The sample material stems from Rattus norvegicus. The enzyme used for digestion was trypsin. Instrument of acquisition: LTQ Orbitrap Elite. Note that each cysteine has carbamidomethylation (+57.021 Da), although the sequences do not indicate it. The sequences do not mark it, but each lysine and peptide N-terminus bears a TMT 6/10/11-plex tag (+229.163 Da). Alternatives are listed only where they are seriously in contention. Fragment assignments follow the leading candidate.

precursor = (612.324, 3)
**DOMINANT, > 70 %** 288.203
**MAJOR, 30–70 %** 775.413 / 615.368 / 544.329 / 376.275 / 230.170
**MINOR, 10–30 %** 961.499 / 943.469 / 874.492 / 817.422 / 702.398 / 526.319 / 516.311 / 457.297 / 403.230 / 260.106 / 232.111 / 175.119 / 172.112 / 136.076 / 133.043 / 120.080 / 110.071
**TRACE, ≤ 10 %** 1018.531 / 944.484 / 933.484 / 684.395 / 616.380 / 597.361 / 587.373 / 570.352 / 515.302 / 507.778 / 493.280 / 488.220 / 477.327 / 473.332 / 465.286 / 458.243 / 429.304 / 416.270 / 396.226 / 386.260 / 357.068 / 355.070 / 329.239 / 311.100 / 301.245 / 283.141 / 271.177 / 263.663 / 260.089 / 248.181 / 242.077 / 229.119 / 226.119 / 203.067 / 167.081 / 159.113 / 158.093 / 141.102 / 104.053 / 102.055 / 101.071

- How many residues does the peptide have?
  The peptide is 16 residues long.

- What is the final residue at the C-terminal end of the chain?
  Arginine (R)

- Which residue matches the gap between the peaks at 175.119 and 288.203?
  A residue mass of 113.084, that of leucine or isoleucine (L/I), matches the observed gap of 113.084.

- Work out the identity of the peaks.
  133.043 [immonium C(cam)] | 158.093 [y1-NH3] | 175.119 [y1] | 203.067 [internal SD] | 229.119 [internal LD] | 230.170 [cleaved tag] | 232.111 [internal VC-CO] | 242.077 [internal SDG-H2O] | 260.089 [internal SDG] | 260.106 [internal VC] | 271.177 [y2-NH3] | 288.203 [y2] | 301.245 [a1] | 329.239 [b1] | 386.260 [b2] | 403.230 [y3] | 429.304 [a3] | 457.297 [b3] | 488.220 [internal CVLD] | 516.311 [y4] | 526.319 [b4-H2O] | 544.329 [b4] | 587.373 [a5] | 597.361 [b5-H2O] | 615.368 [b5] | 702.398 [b6] | 775.413 [y6] | 817.422 [b7] | 943.469 [b9-H2O] | 944.484 [y8-NH3] | 1018.531 [y9]

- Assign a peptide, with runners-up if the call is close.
  VGASASDGSVCVLDLR (very high)

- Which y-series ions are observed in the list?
  y1, y2, y3, y4, y6 and y9.